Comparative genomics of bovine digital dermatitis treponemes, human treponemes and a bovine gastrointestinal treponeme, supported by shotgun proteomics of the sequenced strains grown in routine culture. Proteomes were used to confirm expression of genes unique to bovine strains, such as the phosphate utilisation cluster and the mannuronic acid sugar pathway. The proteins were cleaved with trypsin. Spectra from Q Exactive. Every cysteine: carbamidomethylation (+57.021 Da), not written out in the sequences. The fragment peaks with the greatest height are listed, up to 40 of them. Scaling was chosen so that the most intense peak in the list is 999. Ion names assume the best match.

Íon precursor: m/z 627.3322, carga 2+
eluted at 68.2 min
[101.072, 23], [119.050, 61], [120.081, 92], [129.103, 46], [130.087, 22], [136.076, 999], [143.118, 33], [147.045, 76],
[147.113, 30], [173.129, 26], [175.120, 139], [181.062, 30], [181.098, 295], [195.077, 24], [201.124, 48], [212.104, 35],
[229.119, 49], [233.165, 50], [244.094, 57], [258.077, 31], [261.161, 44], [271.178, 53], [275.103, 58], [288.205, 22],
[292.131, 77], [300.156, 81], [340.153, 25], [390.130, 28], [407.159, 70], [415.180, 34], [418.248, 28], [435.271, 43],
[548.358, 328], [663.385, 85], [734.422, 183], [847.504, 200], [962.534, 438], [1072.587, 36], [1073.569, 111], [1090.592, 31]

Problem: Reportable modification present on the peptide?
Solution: The answer is no.

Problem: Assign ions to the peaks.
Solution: 175.12 -> y1, 288.21 -> y2, 435.27 -> y3, 548.36 -> y4, 663.39 -> y5, 734.42 -> y6, 847.50 -> y7, 962.53 -> y8, 1090.59 -> y9, 292.13 -> b2, 407.16 -> b3, 271.18 -> y2-NH3, 418.25 -> y3-NH3, 1072.59 -> y9-H2O, 1073.57 -> y9-NH3, 275.10 -> b2-NH3, 390.13 -> b3-NH3, 201.12 -> internal-DL-CO, 229.12 -> internal-DL, 233.17 -> internal-LF-CO, 244.09 -> internal-QD, 261.16 -> internal-LF, 300.16 -> internal-DLA, 101.07 -> Q immonium, 120.08 -> F immonium, 136.08 -> Y immonium

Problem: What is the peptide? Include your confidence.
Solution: YQDLADLFIR
Confidence: 0.99

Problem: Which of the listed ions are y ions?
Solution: y1, y2, y3, y4, y5, y6, y7, y8 and y9.